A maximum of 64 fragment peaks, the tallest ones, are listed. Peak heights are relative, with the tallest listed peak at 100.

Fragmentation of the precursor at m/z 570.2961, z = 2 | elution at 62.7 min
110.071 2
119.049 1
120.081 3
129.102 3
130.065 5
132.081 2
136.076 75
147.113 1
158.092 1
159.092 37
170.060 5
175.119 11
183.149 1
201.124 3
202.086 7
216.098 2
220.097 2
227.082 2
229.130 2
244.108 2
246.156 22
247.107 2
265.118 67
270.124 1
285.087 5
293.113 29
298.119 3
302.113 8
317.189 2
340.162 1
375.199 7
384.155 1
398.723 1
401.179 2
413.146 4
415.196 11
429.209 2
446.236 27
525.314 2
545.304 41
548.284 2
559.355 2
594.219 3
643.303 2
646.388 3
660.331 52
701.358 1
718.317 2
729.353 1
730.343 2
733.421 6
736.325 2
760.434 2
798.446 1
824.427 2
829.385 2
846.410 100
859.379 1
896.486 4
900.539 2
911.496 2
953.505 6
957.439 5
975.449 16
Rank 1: WGYSSTAIVR (confidence 99%)
PTMs: none
Elemental formula: C52H78N14O15
Mass error: +0.5 ppm
Explained intensity: 23%
Backbone bonds with an ion: 6 of 9
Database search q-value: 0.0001
Source protein: Lysosomal alpha-glucosidase (Gaa, P70699)
Position in protein: 376-385
Species: Mus musculus
Order not fixed by the main ion series: T6-V9
Ion assignments:
175.119 y1 +R
559.355 y5
646.388 y6 +S
733.421 y7 +S
896.486 y8 +Y
953.505 y9 +G
244.108 b2 +WG
158.092 y1-NH3
136.076 imm Y
159.092 imm W
Likely also present: YEWDVAEAR (2+, m/z 569.76): y2 246.156, b2 293.113, y3 375.199, y4 446.236, y5 545.304, b4 594.219, y6 660.331, y7 846.410, y8 975.449

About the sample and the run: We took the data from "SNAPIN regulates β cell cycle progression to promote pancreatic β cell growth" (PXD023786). In terms of species, the sample is from Mus musculus. Sample details: strain: Min6; material: pancreatic beta cell line cells; treatment: anti-Flag pull-down; extract: Flag immunoprecipitation eluate. Peptides were produced with trypsin as the protease. Fragmentation was carried out by HCD, with Orbitrap Fusion Lumos as the instrument.